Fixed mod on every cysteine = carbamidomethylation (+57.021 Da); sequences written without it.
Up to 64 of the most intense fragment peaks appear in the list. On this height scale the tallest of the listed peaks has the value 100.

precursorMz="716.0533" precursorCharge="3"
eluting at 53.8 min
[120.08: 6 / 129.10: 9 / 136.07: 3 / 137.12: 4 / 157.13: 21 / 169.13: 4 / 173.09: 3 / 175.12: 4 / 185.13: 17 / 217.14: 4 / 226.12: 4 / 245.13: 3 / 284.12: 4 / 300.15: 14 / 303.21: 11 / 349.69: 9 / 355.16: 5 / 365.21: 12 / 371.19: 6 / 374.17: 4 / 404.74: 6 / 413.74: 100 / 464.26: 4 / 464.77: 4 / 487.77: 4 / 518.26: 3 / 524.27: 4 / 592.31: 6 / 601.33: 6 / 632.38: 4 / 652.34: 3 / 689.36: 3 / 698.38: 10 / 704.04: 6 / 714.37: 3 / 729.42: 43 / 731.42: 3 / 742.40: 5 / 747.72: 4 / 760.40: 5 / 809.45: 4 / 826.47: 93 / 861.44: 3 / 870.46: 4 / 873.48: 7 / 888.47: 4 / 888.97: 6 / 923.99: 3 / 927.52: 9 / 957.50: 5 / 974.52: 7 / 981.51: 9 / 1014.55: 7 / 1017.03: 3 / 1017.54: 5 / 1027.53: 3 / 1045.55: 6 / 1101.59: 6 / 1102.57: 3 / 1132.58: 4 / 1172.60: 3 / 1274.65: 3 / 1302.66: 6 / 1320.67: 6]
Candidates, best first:
1. LADAFNKLTASSTPPTLDRK	confident
Mods: none
Formula: C94H156N26O31
Monoisotopic mass: 2145.1430 Da
Mass error: -2.3 ppm
Explained intensity: 78%
Taxon: Homo sapiens
Measured neutral mass: 2145.138 Da
Order not fixed by the main ion series: N6-K7, P15-D18, R19-K20
Interpreted peaks: imm(F) = 120.08 | y1-H2O = 129.10 | a2 = 157.13 | int(TA) = 173.09 | b2 = 185.13 | b3 = 300.15 | y2 = 303.21 | y6++ = 365.21 | b4 = 371.19 | y7-H2O++ = 404.74 | y7++ = 413.74 | y8++ = 464.26 | y8++ isotope = 464.77 | b9++ = 487.77 | b5 = 518.26 | int(PPTLD) = 524.27 | y6 = 729.42 | b7 = 760.40 | y7-NH3 = 809.45 | y7 = 826.47 | b8 = 873.48 | y16++ = 888.47 | y16++ isotope = 888.97 | y17++ = 923.99 | y8 = 927.52 | b9-NH3 = 957.50 | b9 = 974.52 | y18++ = 981.51 | y9 = 1014.55 | y19++ = 1017.03 | b10 = 1045.55 | y10 = 1101.59 | b11 = 1132.58 | b13-H2O = 1302.66 | b13 = 1320.67

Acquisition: The sample under study is from Homo sapiens. The sample: extract: whole proteome; method: triplex SILAC (light/medium/heavy), basic reversed-phase fractionation, Q Exactive; silac mix: light lenalidomide 1 uM, medium lenalidomide 10 uM, heavy DMSO; fraction: 22. The enzyme used for digestion was trypsin. Fragmentation method: HCD.